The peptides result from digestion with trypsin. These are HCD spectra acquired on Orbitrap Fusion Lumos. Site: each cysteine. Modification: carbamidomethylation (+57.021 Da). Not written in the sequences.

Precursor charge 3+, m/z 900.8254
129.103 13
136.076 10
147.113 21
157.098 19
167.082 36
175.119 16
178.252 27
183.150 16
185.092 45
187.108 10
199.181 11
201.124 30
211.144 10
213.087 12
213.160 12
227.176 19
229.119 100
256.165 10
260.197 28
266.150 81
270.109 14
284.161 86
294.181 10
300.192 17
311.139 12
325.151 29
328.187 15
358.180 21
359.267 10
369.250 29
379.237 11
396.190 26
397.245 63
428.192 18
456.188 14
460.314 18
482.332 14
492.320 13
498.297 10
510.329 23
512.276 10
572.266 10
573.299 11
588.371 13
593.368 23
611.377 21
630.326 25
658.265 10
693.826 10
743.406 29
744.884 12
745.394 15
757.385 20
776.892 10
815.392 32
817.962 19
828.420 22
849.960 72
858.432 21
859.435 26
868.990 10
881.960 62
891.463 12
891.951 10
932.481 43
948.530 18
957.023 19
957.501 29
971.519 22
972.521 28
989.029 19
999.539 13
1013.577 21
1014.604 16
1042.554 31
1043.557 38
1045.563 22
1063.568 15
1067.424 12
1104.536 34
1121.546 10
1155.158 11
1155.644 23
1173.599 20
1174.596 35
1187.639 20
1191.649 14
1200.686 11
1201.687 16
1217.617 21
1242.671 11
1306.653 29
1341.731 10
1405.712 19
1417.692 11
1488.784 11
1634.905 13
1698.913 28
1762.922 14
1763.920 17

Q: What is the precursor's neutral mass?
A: The value is 2699.454 Da, the product of (m/z − 1.00728) and 3.

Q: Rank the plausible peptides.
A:
1. IDVPSVLLTPIM[+15.9949]VDKDNM[+15.9949]VQTVIK [99%]

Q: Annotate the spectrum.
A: y1-18 129.103, y1 147.113, a2 201.124, b2 229.119, y2 260.197, int VPS-18 266.150, int VPS 284.161, a3 300.192, b3 328.187, int PIM[+15.9949] 358.180, y3 359.267, int PSVL 397.245, y4 460.314, int PSVLL 510.329, b5 512.276, y5 588.371, int PSVLLT 611.377, y13^2 776.892, y15-64^2 849.960, y15^2 881.960, y16^2 932.481, y8 948.530, y17-64^2 957.023, y17^2 989.029, y18^2 1045.563, y10-17 1174.596, y10 1191.649, y11-64 1242.671, y11 1306.653, y13-64 1488.784, y15-64 1698.913, y15 1762.922, y15 13C 1763.920
Another precursor seems to contribute: ILQDLLFEAPEVQER (2+), giving y1 175.119, b2 227.176, y6 757.385, y7 828.420, y9 1104.536, y10 1217.617